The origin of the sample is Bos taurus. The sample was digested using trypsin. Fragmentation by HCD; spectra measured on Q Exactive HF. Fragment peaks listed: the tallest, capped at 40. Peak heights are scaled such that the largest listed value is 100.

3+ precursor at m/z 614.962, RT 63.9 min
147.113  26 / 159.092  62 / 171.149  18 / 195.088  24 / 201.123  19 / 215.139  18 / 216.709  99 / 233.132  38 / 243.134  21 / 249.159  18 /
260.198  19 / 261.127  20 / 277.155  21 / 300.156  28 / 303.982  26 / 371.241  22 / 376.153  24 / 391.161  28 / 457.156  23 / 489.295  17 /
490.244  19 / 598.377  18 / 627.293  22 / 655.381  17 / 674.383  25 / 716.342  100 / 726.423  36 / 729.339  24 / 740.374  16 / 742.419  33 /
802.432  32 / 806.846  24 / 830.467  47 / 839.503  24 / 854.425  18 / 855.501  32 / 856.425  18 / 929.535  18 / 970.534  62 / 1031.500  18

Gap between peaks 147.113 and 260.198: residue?
The distance between the peaks is 113.085, which fits the residue mass of leucine or isoleucine (L/I), 113.084.

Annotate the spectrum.
147.113	y1
260.198	y2
490.244	y4
716.342	y6
195.088	b2
627.293	b6
740.374	b7
854.425	b8
457.156	internal PEDD
159.092	Imm-W

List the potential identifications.
GHLATM[Oxidation]LNSWPEDDIK
Confidence: 99%
Probable co-eluting peptide: M[Oxidation]IDLSGNPVLR (2+, m/z 615.83): b2 261.127, b3 376.153, y7 742.419, y8 855.501, y9 970.534